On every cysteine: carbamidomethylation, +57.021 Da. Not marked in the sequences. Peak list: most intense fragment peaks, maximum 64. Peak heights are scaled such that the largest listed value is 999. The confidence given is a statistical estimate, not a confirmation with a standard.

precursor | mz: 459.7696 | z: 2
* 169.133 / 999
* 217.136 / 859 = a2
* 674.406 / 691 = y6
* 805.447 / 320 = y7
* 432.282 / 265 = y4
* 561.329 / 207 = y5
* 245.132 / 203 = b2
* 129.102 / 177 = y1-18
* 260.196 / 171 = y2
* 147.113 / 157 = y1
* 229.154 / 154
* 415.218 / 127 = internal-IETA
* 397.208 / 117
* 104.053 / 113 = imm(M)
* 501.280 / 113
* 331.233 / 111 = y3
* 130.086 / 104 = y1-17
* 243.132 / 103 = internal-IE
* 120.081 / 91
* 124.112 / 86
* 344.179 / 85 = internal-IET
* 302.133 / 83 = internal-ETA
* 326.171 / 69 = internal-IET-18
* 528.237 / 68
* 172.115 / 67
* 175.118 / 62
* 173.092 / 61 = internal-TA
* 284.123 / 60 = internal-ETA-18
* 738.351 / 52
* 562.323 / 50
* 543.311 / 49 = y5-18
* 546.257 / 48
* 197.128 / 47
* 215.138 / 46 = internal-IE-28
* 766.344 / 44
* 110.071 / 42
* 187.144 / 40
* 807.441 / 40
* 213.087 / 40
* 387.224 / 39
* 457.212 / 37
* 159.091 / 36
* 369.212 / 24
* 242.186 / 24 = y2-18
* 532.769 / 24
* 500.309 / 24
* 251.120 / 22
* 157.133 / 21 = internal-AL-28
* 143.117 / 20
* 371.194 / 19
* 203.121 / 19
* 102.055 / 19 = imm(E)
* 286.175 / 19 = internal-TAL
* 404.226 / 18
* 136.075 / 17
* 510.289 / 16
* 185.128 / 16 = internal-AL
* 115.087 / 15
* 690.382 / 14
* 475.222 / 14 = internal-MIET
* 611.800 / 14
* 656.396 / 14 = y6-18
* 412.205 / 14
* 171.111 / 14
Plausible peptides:
1. IMIETALK (0.99)
Chemical formula: C41H75N9O12S
Calculated mass: 917.5256 Da
Cleavages seen: 7 of 7
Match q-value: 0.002
Precursor neutral mass: 917.525 Da
Stretches of unproven order: none

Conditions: Digestion enzyme: trypsin. Recorded on Q Exactive.